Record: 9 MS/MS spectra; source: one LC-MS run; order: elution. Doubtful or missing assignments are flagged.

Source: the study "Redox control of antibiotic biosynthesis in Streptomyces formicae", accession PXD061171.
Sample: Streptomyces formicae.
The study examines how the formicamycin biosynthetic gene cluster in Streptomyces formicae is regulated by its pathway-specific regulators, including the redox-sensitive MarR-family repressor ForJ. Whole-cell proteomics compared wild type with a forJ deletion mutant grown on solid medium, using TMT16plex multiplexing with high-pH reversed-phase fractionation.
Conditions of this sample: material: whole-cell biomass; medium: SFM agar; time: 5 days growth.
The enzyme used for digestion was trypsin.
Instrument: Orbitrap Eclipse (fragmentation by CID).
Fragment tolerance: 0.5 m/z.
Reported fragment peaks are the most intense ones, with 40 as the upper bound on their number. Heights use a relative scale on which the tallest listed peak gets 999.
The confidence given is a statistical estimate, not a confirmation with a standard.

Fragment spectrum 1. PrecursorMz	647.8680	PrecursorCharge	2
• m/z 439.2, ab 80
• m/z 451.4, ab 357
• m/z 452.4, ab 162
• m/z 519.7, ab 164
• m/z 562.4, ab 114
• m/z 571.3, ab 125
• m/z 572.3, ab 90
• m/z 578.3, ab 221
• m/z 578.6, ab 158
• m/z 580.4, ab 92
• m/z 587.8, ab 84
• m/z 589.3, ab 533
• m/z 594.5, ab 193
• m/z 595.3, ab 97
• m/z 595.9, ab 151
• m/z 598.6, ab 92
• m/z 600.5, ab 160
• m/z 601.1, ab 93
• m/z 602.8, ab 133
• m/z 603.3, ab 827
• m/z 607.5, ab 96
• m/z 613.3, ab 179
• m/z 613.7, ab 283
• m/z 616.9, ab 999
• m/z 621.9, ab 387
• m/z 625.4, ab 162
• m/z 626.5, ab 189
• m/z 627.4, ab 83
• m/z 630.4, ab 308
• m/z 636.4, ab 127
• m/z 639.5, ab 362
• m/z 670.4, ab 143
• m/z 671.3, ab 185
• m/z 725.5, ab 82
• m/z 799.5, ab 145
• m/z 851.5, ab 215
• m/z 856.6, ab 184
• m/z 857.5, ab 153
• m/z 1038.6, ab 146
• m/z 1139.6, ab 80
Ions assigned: none made
Candidate sequences: no peptide assigned
Measured neutral mass: 1293.721 Da

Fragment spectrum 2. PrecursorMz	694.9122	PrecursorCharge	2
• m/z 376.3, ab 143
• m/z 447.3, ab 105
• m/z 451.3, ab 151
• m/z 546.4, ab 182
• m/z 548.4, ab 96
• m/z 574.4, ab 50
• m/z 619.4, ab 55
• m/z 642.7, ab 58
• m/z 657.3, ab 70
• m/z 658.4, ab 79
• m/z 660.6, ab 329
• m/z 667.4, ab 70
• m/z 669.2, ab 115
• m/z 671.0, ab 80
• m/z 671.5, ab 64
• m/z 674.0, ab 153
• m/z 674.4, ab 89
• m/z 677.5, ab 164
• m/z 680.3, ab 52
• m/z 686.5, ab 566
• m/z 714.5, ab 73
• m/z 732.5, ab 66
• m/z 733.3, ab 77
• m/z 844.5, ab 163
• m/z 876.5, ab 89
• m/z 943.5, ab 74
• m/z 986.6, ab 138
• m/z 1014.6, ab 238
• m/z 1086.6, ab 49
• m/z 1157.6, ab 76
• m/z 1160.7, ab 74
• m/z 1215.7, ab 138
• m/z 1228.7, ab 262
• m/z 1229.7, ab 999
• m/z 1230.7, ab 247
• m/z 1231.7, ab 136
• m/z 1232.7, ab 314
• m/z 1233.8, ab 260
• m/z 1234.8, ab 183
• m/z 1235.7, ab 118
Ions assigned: none made
Candidate sequences: no peptide assigned
Measured neutral mass: 1387.810 Da

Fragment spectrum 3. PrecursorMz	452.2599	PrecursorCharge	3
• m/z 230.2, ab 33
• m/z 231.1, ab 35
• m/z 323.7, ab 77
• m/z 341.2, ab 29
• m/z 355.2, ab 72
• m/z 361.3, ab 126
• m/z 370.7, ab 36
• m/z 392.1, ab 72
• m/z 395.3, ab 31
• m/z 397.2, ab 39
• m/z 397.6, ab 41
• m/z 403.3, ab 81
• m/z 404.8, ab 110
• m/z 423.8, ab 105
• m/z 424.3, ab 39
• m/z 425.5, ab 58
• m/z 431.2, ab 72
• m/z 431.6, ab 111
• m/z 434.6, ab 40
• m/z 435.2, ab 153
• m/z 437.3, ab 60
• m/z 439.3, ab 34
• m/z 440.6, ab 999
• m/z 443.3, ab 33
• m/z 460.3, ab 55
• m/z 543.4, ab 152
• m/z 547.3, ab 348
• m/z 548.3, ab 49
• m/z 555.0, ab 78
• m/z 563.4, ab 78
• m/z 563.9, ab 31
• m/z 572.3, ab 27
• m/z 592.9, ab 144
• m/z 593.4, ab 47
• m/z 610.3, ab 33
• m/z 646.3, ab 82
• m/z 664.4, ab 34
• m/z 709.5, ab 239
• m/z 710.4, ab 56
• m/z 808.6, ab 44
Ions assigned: none made
Candidate sequences: no confident match
Measured neutral mass: 1353.758 Da

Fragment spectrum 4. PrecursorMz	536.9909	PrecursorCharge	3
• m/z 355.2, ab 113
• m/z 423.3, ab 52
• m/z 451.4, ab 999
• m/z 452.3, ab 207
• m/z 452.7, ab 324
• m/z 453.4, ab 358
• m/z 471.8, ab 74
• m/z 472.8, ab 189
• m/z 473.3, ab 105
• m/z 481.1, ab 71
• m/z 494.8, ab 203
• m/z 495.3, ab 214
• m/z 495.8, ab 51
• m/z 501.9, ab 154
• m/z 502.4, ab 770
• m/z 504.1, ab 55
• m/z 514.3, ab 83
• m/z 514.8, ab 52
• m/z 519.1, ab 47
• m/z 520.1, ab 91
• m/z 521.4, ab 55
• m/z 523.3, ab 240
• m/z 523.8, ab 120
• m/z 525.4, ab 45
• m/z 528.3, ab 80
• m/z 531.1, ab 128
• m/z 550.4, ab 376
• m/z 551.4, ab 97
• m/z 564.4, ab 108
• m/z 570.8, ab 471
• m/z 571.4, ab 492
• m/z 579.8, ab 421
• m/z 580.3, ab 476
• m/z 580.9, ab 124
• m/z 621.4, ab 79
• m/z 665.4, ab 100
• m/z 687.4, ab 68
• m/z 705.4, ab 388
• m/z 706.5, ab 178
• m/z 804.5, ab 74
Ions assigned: none made
Candidate sequences: no confident match
Measured neutral mass: 1607.951 Da

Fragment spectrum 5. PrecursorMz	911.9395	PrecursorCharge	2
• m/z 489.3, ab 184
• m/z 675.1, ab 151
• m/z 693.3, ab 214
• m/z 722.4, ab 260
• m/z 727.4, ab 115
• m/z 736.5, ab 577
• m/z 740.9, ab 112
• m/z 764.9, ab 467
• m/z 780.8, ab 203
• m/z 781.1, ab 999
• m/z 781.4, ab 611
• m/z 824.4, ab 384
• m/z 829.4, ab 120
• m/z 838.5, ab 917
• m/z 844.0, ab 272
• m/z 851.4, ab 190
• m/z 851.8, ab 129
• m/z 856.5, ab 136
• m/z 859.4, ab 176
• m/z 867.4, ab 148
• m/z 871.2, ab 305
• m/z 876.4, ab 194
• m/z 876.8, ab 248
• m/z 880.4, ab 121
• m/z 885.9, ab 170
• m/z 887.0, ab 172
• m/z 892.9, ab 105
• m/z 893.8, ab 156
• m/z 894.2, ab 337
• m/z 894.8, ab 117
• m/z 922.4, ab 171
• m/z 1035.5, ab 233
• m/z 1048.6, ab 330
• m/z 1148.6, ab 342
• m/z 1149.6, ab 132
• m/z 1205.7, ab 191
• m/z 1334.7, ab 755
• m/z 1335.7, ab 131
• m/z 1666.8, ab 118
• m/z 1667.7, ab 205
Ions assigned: none made
Candidate sequences: none found
Measured neutral mass: 1821.864 Da

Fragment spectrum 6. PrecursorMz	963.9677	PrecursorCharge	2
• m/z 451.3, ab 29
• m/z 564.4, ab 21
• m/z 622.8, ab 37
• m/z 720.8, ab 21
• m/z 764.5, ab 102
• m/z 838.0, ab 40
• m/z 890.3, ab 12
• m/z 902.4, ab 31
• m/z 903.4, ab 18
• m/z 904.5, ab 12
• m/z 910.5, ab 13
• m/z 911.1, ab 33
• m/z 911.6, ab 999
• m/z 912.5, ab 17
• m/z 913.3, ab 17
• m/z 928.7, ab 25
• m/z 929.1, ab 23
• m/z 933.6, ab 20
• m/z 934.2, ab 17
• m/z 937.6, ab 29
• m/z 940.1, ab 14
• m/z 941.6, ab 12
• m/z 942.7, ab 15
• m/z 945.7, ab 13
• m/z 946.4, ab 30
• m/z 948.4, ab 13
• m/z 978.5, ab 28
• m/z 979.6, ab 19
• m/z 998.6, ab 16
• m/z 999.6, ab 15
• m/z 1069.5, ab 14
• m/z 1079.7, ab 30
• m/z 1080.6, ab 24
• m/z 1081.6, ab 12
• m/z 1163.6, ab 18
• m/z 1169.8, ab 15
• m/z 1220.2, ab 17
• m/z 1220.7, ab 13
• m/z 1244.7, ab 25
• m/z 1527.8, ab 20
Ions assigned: none made
Candidate sequences: not identified
Measured neutral mass: 1925.921 Da

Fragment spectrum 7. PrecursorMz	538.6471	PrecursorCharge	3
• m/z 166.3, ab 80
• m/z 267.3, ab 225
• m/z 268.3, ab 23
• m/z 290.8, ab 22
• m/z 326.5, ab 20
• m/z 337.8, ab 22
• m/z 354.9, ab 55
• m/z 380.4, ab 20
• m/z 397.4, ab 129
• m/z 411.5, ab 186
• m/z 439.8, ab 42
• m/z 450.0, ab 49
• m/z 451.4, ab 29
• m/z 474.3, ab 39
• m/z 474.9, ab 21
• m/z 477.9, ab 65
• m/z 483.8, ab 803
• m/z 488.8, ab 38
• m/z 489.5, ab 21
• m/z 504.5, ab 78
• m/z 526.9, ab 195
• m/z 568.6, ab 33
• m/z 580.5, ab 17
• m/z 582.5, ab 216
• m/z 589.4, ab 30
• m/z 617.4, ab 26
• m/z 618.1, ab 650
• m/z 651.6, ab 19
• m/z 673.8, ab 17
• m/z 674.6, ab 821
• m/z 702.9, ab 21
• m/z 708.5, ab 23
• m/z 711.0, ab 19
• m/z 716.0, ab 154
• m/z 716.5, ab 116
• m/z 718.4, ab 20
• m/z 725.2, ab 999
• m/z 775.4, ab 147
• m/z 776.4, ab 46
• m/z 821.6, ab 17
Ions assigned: none made
Candidate sequences: no reliable match
Measured neutral mass: 1612.919 Da

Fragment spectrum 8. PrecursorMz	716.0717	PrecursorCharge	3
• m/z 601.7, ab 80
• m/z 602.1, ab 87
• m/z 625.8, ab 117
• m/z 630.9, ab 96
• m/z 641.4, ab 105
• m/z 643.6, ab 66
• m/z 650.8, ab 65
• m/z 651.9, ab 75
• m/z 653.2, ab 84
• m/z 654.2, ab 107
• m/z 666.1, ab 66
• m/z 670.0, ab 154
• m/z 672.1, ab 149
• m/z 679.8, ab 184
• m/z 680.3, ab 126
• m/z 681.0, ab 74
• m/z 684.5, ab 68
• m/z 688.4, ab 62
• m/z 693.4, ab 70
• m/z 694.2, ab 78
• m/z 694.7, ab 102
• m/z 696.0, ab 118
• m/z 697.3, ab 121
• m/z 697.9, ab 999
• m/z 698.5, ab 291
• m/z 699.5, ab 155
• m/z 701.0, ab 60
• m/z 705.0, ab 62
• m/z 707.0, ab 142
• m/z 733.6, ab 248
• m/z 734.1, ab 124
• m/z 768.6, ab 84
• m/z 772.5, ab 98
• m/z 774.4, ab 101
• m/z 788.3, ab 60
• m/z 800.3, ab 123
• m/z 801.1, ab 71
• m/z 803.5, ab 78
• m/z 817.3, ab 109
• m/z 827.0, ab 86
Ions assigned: none made
Candidate sequences: unidentified
Measured neutral mass: 2145.193 Da

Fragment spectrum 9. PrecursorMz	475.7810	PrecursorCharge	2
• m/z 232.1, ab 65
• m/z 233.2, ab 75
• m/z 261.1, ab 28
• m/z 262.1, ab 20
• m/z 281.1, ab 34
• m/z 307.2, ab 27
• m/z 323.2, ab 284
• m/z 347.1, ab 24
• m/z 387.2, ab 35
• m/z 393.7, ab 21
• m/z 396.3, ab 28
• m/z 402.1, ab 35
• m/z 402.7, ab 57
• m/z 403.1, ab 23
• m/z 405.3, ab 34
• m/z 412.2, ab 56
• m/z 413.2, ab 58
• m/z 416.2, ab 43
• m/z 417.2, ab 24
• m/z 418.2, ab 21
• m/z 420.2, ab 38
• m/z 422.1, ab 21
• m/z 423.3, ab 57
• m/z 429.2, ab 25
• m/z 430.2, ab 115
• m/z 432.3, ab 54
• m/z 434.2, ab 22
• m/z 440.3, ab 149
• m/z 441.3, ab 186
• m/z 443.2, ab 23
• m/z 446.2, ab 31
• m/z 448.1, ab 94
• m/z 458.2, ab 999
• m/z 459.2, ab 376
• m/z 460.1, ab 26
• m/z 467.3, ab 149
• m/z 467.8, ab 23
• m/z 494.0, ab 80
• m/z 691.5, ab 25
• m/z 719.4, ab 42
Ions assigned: none made
Candidate sequences: not identified
Measured neutral mass: 949.547 Da